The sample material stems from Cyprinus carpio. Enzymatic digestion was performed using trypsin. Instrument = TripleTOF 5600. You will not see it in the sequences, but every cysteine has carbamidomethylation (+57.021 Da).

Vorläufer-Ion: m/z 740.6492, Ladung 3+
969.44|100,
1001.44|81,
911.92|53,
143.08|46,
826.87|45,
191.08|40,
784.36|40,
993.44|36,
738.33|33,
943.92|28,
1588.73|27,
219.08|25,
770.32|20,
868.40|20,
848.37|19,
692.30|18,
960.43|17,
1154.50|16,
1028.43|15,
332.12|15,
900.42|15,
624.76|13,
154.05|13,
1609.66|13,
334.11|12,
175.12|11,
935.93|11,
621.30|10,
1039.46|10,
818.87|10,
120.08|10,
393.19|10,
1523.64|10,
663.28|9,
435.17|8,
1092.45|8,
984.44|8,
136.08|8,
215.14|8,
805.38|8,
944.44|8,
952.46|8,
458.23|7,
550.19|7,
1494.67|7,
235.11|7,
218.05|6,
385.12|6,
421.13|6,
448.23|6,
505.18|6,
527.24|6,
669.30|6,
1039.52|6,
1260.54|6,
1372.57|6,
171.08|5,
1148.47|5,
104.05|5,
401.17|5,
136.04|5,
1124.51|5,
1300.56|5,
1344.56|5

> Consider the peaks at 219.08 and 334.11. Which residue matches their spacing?
The observed gap, 115.03, agrees with the residue mass of aspartate (D), 115.03.

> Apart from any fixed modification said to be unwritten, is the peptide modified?
The answer is yes: oxidation on M16.

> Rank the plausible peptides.
SMDSFLYQREDYYEAM(ox)R
Estimated probability: 0.99

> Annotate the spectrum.
M immonium 104.05 | F immonium 120.08 | Y immonium 136.08 | y1 175.12 | a2 191.08 | b2 219.08 | b3 334.11 | y3 393.19 | internal RED 401.17 | b4 421.13 | internal YQR 448.23 | b5-H2O 550.19 | y5-CH4SO 621.30 | y9(2+) 624.76 | b6-H2O 663.28 | y11-CH4SO(2+) 738.33 | y11(2+) 770.32 | y6-CH4SO 784.36 | y12(2+) 826.87 | y6 848.37 | y13-CH4SO(2+) 868.40 | y13(2+) 900.42 | y14-CH4SO(2+) 911.92 | y14(2+) 943.92 | y15-CH4SO(2+) 969.44 | y15(2+) 1001.44 | y8-CH4SO 1028.43 | y8 1092.45 | b11 1372.57 | y12-CH4SO 1588.73

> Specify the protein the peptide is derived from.
Serotransferrin (A0A8C1Y1W7), residues 314 to 330; the same sequence is also encoded elsewhere (other genes: 19).